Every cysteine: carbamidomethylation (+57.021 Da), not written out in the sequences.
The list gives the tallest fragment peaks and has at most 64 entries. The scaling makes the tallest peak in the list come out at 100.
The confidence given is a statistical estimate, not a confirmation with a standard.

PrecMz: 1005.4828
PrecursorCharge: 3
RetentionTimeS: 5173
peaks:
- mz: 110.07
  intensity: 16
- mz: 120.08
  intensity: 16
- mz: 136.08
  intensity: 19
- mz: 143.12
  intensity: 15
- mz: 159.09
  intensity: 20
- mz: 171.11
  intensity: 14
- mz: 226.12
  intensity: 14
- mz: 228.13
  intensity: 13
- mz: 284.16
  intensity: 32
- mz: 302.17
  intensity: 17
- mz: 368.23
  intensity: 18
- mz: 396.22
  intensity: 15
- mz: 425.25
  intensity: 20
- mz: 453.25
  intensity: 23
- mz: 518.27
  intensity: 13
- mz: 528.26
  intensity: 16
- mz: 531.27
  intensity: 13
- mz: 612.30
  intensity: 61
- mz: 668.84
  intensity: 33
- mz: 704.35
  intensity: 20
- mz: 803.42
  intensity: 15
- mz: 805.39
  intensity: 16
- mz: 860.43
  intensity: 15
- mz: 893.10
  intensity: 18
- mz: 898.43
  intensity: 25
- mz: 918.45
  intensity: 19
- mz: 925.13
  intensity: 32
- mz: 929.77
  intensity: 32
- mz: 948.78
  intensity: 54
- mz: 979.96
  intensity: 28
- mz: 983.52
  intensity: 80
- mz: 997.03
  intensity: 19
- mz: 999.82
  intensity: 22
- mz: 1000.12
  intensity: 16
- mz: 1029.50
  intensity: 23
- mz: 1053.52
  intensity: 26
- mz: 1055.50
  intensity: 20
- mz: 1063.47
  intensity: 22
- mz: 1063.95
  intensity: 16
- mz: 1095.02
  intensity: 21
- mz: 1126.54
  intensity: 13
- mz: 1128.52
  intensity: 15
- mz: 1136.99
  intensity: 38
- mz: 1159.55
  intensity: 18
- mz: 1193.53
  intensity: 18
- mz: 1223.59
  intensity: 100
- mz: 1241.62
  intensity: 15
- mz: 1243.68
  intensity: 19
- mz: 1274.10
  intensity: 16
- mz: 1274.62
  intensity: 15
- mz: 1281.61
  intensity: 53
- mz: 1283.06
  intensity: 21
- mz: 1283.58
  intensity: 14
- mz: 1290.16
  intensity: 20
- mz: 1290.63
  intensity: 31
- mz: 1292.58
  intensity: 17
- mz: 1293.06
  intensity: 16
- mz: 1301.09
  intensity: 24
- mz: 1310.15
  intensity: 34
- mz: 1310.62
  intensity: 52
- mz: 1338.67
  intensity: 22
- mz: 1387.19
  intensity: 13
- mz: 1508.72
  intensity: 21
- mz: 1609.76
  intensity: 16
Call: GLGPAGPFEMVYWTGDIPAHDVWQQSR
Match probability: 0.99
Alternatives: none in contention
Molecular formula: C138H196N36O39S; Precursor mass error: +2.8 ppm; Intensity explained: 56%; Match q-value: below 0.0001; Protein: Sphingomyelin phosphodiesterase (Smpd1, Q04519); Protein positions: 261-287; Precursor neutral mass: 3013.427 Da; Residues whose order the peaks leave open: G1-L2, P4-A5, P7-F8, G15-D16, Q24-R27
Annotated peaks:
ion	m/z
H immonium	110.07
F immonium	120.08
Y immonium	136.08
a2	143.12
W immonium	159.09
b2	171.11
int. GPA	226.12
b3	228.13
a5	368.23
b5	396.22
a6	425.25
b6	453.25
y4	518.27
y8(2+)	528.26
y10(2+)	612.30
y11(2+)	668.84
y5	704.35
y6	803.42
y14(2+)	805.39
y15(2+)	898.43
y7	918.45
y24(3+)	929.77
y25(3+)	948.78
y16(2+)	979.96
p-17(3+)	999.82
y17(2+)	1029.50
y8	1055.50
y18(2+)	1095.02
y9	1126.54
y19(2+)	1159.55
y10	1223.59
y21(2+)	1281.61
y22-18(2+)	1301.09
y13	1508.72
y14	1609.76

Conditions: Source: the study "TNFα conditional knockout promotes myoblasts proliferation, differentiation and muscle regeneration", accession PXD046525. The analysed material came from Mus musculus. Experimental condition: material: primary myoblasts; genotype: floxed control (Tnf flox); time: 2 days differentiation; extract: cytoplasmic protein fraction. Peptides were produced with trypsin as the protease. Acquired on Orbitrap Exploris 480 with HCD.